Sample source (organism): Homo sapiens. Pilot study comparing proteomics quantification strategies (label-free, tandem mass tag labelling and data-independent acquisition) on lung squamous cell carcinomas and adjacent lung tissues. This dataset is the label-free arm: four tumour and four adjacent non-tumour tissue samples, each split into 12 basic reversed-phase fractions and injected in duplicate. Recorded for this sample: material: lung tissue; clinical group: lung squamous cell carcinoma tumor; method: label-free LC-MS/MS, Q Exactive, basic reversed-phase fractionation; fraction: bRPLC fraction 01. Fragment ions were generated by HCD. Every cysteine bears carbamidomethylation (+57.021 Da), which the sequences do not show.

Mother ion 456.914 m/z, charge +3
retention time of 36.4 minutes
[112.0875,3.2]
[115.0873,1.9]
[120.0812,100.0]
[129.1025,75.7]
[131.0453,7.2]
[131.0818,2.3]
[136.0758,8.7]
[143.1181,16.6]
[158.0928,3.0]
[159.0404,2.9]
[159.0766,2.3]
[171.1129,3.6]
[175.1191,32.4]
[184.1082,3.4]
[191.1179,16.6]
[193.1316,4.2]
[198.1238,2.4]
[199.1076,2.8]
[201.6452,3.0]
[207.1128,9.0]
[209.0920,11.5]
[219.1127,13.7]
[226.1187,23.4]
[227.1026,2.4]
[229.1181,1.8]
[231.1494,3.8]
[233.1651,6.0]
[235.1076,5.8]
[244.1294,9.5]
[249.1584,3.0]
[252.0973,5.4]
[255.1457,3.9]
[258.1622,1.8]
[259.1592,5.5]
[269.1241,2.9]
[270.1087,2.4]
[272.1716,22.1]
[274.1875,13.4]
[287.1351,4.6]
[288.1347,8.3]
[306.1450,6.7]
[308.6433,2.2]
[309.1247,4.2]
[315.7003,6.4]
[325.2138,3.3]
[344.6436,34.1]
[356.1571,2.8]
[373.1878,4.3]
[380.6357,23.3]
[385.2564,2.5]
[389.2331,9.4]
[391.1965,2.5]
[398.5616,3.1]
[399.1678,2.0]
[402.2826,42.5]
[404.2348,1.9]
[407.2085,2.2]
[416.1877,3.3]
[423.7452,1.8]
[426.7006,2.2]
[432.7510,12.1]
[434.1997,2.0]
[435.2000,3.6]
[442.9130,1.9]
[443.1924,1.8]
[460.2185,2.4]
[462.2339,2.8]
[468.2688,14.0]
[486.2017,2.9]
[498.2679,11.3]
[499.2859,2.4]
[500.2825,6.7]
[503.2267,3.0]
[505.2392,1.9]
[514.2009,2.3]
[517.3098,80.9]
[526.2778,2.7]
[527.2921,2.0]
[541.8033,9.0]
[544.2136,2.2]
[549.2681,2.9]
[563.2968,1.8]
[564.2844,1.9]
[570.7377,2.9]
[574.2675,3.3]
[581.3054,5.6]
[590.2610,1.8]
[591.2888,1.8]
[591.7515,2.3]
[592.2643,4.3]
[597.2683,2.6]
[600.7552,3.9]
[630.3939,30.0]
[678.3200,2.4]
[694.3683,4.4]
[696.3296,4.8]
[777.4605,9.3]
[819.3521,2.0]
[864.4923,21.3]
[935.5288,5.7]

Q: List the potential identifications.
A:
- [Carbamyl]-N[Deamidated]KFASFIDKVR, 99%

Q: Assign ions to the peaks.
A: 175.12 is y1, 274.19 is y2, 402.28 is y3, 201.65 is y3 2+, 517.31 is y4, 259.16 is y4 2+, 630.39 is y5, 315.70 is y5 2+, 777.46 is y6, 389.23 is y6 2+, 864.49 is y7, 432.75 is y7 2+, 935.53 is y8, 468.27 is y8 2+, 541.80 is y9 2+, 404.23 is y10 3+, 159.04 is b1, 287.14 is b2, 434.20 is b3, 505.24 is b4, 158.09 is y1-NH3, 385.26 is y3-NH3, 193.13 is y3-NH3 2+, 500.28 is y4-NH3, 423.75 is y7-H2O 2+, 269.12 is b2-H2O, 270.11 is b2-NH3, 209.09 is b3-NH3 2+, 574.27 is b5-H2O, 131.05 is a1, 131.08 is int. AS-CO, 159.08 is int. AS, 191.12 is int. FA-CO, 207.11 is int. SF-CO, 219.11 is int. FA, 229.12 is int. ID, 235.11 is int. SF, 244.13 is int. DK, 288.13 is int. FAS-H2O, 306.15 is int. FAS, 112.09 is imm. R-NH3, 120.08 is imm. F